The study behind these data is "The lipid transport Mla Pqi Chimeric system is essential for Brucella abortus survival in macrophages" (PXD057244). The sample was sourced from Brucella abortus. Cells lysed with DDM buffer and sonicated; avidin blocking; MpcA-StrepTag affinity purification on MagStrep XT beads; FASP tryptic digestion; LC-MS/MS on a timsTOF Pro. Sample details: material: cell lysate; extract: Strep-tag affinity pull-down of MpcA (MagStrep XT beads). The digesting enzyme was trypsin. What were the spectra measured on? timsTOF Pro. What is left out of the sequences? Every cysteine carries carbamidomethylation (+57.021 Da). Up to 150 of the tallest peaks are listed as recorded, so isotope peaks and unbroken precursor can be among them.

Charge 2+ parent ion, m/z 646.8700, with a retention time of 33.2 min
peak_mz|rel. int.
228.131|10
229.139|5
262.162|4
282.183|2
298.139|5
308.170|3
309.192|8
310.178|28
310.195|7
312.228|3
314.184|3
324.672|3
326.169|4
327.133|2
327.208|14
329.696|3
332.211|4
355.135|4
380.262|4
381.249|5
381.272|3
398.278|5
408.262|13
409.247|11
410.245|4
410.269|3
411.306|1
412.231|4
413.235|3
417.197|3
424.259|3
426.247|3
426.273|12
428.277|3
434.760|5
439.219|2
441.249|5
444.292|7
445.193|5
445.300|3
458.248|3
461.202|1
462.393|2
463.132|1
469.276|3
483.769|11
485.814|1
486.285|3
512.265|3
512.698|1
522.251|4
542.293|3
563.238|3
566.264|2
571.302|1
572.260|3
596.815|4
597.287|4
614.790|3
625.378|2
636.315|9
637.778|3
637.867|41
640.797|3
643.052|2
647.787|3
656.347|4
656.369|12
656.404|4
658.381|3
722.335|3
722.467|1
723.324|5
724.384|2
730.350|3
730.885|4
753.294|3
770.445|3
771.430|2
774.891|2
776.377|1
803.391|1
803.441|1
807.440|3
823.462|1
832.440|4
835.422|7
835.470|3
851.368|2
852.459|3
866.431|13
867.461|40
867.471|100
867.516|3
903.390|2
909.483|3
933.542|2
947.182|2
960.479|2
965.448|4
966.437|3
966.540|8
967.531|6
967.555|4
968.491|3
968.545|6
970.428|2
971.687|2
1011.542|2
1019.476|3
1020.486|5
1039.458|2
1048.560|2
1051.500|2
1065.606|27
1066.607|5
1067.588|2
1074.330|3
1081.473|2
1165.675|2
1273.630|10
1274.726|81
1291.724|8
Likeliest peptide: QVVVPNPDIVGR 90%
Molecular formula: C57H97N17O17
Theoretical neutral mass: 1291.7248 Da
Error: +0.5 ppm
Explained intensity: 42%
Source protein: ATP-dependent zinc metalloprotease FtsH (ftsH, Q57BI9)
Protein positions: 321-332
Taxon: Brucella abortus
Observed mass: 1291.725 Da
Residues the ladder does not order: Q1-V2, P5-N6, P7-D8, I9-R12
Peak annotations: 228.131: b2; 309.192: b3-H2O; 310.178: b3-NH3; 314.184: y3-NH3; 326.169: internal PDI; 327.208: b3; 398.278: a4; 408.262: b4-H2O; 409.247: b4-NH3; 426.273: b4; 444.292: y4; 483.769: y9++; 542.293: y5-NH3; 637.867: precursor-H2O++; 656.369: y6; 867.471: y8; 966.540: y9; 1048.560: y10-NH3; 1065.606: y10; 1066.607: y10 13C